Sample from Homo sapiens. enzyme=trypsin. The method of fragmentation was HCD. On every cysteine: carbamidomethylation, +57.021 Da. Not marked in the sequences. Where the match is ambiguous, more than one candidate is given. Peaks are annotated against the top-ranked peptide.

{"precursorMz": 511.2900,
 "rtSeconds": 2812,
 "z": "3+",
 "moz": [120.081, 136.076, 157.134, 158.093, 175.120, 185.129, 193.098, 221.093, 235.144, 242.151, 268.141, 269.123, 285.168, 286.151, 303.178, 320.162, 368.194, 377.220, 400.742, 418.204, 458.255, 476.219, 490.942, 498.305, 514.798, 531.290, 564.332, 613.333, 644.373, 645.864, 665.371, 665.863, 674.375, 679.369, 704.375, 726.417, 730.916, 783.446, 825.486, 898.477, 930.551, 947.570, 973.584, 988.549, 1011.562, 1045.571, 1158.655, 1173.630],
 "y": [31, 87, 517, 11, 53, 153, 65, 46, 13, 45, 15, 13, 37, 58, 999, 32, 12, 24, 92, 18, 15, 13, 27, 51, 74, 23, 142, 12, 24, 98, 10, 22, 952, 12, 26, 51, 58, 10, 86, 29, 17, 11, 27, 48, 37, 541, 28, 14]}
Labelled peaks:
- 175.120: y1
- 303.178: y2
- 418.204: y3
- 531.290: y4
- 644.373: y5
- 400.742: y6^2
- 458.255: y7^2
- 514.798: y8^2
- 564.332: y9^2
- 645.864: y10^2
- 674.375: y11^2
- 730.916: y12^2
- 185.129: b2
- 242.151: b3
- 158.093: y1-NH3
- 285.168: y2-H2O
- 286.151: y2-NH3
- 783.446: y6-NH3
- 898.477: y7-NH3
- 1011.562: y8-NH3
- 665.371: y11-H2O^2
- 665.863: y11-NH3^2
- 157.134: a2
- 193.098: internal GY-CO
- 221.093: internal GY
- 320.162: internal GYV
- 498.305: internal LDRI
- 136.076: imm Y
Best match: ALGYVLDRIIDQR
How sure: 99%
Molecular formula: C68H114N20O20
Calculated monoisotopic mass: 1530.8518 Da
Share of listed intensity explained: 79%
Taxon: Homo sapiens
Measured neutral mass: 1530.848 Da
Order not shown by the fragments: none